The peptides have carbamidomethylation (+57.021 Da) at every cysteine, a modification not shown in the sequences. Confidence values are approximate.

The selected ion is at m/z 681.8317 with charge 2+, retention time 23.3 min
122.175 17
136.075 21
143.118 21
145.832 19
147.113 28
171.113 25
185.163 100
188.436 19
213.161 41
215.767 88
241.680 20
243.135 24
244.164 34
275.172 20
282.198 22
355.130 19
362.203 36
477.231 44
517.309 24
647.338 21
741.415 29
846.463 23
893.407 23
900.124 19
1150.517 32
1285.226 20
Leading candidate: VIEQDMAVDSAGK, 99%
Elemental formula: C56H95N15O22S
Calculated mass: 1361.6497 Da
Mass error: -0.6 ppm
Cleavages seen: 7 of 12
From protein: Calcium dodecin (secE2, Q6MX43)
Location: 40-52
Precursor neutral mass: 1361.649 Da
Order taken from the database: V1-I2, E3-Q4, D5-M6, A7-V8, A11-G12
Ion assignments:
m/z 147.113: y1
m/z 275.172: y3
m/z 362.203: y4
m/z 477.231: y5
m/z 647.338: y7
m/z 893.407: y9
m/z 1150.517: y11
m/z 213.161: b2
m/z 185.163: a2
m/z 143.118: internal-AV-CO
m/z 171.113: internal-AV
m/z 243.135: internal-IE

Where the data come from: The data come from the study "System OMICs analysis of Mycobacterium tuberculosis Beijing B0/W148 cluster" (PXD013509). Sample from Mycobacterium tuberculosis. Experimental condition: material: cells; medium: Middlebrook 7H9 with OADC; extract: whole-cell lysate, in-gel trypsin digest. The protease used was trypsin. Acquisition was done on Q Exactive.